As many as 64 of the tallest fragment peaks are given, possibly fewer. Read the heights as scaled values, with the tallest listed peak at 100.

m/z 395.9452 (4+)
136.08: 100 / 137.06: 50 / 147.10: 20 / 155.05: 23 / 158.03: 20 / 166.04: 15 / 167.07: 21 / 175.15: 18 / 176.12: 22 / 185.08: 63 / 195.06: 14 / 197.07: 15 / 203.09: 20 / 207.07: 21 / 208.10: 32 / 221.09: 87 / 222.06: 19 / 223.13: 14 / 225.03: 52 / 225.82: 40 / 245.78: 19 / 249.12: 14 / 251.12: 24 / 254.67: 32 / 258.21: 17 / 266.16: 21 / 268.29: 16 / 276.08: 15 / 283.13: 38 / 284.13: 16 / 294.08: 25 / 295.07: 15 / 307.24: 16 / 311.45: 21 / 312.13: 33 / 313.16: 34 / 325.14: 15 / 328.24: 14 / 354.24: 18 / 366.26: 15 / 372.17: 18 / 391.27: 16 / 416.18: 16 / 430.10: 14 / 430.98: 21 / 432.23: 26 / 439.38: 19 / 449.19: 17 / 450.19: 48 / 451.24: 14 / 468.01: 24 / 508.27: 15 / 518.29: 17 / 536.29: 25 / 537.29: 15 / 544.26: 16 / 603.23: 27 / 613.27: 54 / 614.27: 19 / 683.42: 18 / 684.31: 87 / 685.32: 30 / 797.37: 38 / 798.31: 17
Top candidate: TFSHSSHLAYHQR[Label:13C(6)15N(4)] 99%
Modified residues: a heavy SILAC label on R13
Monoisotopic mass: 1579.7519 Da
Mass error: -0.2 ppm
Protein's organism: Homo sapiens
Residues whose order the peaks leave open: T1-F2, S3-S6
Fragment annotation: 136.08 imm. Y; 167.07 y1-H2O; 185.08 y1; 221.09 a2; 249.12 b2; 307.24 y4²⁺; 312.13 y7³⁺; 313.16 y2; 432.23 y3-H2O; 449.19 b8²⁺; 450.19 y3; 451.24 y3 M+1; 613.27 y4; 614.27 y4 M+1; 684.31 y5; 685.32 y5 M+1; 797.37 y6; 798.31 y6 M+1

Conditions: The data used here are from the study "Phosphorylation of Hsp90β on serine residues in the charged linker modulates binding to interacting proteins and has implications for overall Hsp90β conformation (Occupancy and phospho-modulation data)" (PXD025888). The sample was obtained from Homo sapiens. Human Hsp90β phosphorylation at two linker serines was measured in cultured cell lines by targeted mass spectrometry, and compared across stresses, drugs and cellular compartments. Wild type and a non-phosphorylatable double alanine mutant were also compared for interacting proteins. Instrument | Orbitrap Fusion. Fragment tolerance: 0.5 m/z.